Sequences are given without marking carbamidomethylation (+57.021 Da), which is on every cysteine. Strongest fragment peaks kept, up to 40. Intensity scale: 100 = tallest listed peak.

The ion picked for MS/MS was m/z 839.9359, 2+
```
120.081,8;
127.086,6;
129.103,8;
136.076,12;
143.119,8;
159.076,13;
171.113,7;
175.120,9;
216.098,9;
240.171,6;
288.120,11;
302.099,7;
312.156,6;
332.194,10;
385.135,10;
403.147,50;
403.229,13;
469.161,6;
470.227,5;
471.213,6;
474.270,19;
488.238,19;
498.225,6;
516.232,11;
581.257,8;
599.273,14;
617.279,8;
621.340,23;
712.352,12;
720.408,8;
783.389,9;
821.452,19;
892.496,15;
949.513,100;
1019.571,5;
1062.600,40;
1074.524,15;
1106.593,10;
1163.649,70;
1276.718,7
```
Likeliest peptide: TGEDITLGATVFAAGQK, very strong
Modified residues: none
Formula: C73H119N19O26
Calculated monoisotopic mass: 1677.8574 Da
Precursor error: -0.1 ppm
Matched intensity: 82%
Cleavages seen: 13 of 16
Observed mass: 1677.857 Da
Order taken from the database: T1-G2, G15-K17
Peak annotations:
332.19	y3 +GQK
403.23	y4 +A
474.27	y5 +A
621.34	y6 +F
720.41	y7 +V
821.45	y8 +T
892.50	y9 +A
949.51	y10 +G
1062.60	y11 +L
1163.65	y12 +T
1276.72	y13 +I
159.08	b2 +TG
288.12	b3 +E
403.15	b4 +D
516.23	b5 +I
617.28	b6 +T
129.10	y1-H2O
385.14	b4-H2O
498.23	b5-H2O
599.27	b6-H2O
712.35	b7-H2O
488.24	a5
143.12	int(LG-CO)
171.11	int(LG)
302.10	int(GED)
120.08	imm. F

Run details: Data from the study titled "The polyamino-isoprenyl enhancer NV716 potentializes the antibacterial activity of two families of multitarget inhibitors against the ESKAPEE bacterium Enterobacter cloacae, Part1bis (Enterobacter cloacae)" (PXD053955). Material from Enterobacter cloacae was analysed. The sample: strain: ATCC 23355; material: cell lysate; extract: streptavidin enrichment of click-labelled proteins. The protein sample was treated with trypsin for digestion. MS used: Q Exactive Plus. Processing: isotope clusters collapsed and converted to charge 1; other peaks left as measured.